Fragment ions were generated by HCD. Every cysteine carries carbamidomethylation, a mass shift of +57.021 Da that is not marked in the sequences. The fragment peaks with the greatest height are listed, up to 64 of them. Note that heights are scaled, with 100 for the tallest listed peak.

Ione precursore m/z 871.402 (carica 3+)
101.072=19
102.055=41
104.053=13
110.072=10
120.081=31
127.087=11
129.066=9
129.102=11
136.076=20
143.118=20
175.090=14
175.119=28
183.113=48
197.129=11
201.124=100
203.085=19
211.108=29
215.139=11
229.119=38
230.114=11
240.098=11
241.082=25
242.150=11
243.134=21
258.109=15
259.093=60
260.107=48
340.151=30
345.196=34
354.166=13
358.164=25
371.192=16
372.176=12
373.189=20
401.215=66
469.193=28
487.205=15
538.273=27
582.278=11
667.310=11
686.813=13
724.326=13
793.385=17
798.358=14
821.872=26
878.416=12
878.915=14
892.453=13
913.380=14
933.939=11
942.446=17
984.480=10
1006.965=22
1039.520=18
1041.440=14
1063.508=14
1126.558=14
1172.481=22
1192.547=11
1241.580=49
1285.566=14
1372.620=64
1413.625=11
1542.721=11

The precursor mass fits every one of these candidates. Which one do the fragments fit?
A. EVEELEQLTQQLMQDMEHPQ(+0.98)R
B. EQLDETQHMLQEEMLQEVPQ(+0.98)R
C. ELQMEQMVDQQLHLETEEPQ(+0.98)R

EVEELEQLTQQLMQDMEHPQ(+0.98)R, choice A.

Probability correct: 99%
Assignments:
imm. Q 101.072
a1 102.055
imm. M 104.053
imm. H 110.072
y1 175.119
internal LT-H2O 197.129
a2 201.124
b2-H2O 211.108
internal LT 215.139
b2 229.119
internal TQ 230.114
internal EQ-H2O 240.098
internal EE-H2O 241.082
internal QL 242.150
internal EL 243.134
internal EQ 258.109
internal EE 259.093
internal MQ 260.107
b3-H2O 340.151
internal EEL-H2O 354.166
b3 358.164
internal LEQ 371.192
internal EEL 372.176
internal QLM 373.189
y3 401.215
b4-H2O 469.193
b4 487.205
y4 538.273
b5-H2O 582.278
y5 667.310
y6 798.358
y13++ 821.872
y14++ 878.416
y14++ isotope 878.915
y7 913.380
y15-NH3++ 933.939
y15++ 942.446
y16++ 1006.965
y8 1041.440
y17++ 1063.508
y9 1172.481
y19++ 1192.547
y10 1285.566
y11 1413.625